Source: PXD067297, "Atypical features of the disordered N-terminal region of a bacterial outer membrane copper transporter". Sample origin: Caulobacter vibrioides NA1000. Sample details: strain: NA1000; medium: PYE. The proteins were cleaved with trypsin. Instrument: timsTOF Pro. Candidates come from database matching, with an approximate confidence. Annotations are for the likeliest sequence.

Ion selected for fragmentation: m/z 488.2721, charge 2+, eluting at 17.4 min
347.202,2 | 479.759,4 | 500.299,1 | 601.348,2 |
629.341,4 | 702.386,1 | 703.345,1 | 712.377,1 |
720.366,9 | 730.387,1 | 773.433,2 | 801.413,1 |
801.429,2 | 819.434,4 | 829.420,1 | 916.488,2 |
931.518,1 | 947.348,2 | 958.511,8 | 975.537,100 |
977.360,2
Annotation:
| m/z | ion |
|---|---|
| 347.202 | y3 |
| 720.366 | y6 |
| 819.434 | y7 |
| 500.299 | b4 |
| 629.341 | b5 |
| 730.387 | b6 |
| 801.429 | b7 |
| 703.345 | y6-NH3 |
| 712.377 | b6-H2O |
| 601.348 | a5 |
| 773.433 | a7 |
| 479.759 | precursor-NH3(2+) |
| 975.537 | precursor |
Rank 1: RVPFETAR - confident, 99%
Calculated mass: 974.5298 Da; Error: -0.1 ppm; Protein's organism: Caulobacter vibrioides; Measured neutral mass: 974.530 Da; Residues whose order the peaks leave open: P3-F4